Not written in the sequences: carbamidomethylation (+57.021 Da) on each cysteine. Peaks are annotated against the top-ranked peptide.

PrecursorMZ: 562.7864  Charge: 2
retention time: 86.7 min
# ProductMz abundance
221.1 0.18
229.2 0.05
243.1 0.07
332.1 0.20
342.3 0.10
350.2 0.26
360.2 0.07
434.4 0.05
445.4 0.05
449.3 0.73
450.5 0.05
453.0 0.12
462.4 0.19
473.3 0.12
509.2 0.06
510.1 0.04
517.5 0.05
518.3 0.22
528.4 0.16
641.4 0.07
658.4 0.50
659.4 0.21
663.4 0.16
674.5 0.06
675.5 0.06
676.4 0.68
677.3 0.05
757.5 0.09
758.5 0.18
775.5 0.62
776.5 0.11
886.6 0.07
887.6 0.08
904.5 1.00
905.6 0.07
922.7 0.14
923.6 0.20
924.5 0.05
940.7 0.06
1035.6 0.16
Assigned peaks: 221.1 -> y2 +MA, 350.2 -> y3 +E, 449.3 -> y4 +V, 663.4 -> y6 +TI, 462.4 -> b4, 676.4 -> b6 +TI, 775.5 -> b7 +V, 904.5 -> b8 +E, 1035.6 -> b9 +M, 332.1 -> y3-18, 658.4 -> b6-18, 757.5 -> b7-18, 758.5 -> b7-17, 886.6 -> b8-18, 887.6 -> b8-17, 434.4 -> a4, 677.3 -> b6 M+1, 776.5 -> b7 M+1, 905.6 -> b8 M+1
Likeliest peptide: ALNYTIVEMA
ID confidence: 99%
PTMs: none | Chemical formula: C50H81N11O16S | Explained intensity: 73% | Cleavages seen: 5 of 9 | Protein match: Adenine phosphoribosyltransferase (apt, Q601D6) | Measured neutral mass: 1123.558 Da | Residues whose order the peaks leave open: A1-Y4, T5-I6

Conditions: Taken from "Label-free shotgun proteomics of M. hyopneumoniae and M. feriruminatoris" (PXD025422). Species in the dataset: Mesomycoplasma hyopneumoniae 232 and Mycoplasma feriruminatoris. Experimental condition: strain: 232; material: cells; medium: Hayflick medium without glucose with 0.5% sodium pyruvate; time: 48 h growth. Cleaved with trypsin. Fragmentation: CID; instrument: LTQ Orbitrap Velos. Fragment masses are of low resolution, good to about 0.5 m/z.